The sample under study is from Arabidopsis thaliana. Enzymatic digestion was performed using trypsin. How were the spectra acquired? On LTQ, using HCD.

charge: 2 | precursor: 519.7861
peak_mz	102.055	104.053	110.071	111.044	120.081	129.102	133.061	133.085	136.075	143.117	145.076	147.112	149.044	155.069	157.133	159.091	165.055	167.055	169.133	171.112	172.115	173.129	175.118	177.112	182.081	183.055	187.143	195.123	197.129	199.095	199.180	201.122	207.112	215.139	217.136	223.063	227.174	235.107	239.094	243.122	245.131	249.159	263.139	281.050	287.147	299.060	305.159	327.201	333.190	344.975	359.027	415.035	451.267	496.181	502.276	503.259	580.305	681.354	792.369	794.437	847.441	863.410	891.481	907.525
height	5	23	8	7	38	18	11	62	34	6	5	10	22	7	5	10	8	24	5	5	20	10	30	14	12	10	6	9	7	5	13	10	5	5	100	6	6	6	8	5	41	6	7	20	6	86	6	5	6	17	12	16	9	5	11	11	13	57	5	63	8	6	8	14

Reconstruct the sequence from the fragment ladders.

The precursor sits at m/z 519.7861 with charge 2+, so the neutral mass is 1037.558 Da.

Beginning at water plus a proton (19.018), read the y ions from the C-terminus:
y1 175.118: +156.100 = R
y3 451.267: +276.149 = a gap that could be L/I + Y
y4 580.305: +129.038 = E
y5 681.354: +101.049 = T
y6 794.437: +113.083 = L/I
y7 907.525: +113.088 = L/I
MH+ minus the last y ion: 131.04 = M

Putting the steps together: MLLTE[276.149 Da]R. This is not a full sequence. L = Leu or Ile.

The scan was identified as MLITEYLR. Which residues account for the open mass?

Gap 276.149 -> YL (276.147)
Peptide mass: 1037.558 Da (calculated).

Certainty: almost certain, 99%
Fragment matches: y1 175.118; y3 451.267; y4 580.305; y5 681.354; y6 794.437; y7 907.525; b2 245.131; a2 217.136; E immonium 102.055; M immonium 104.053; Y immonium 136.075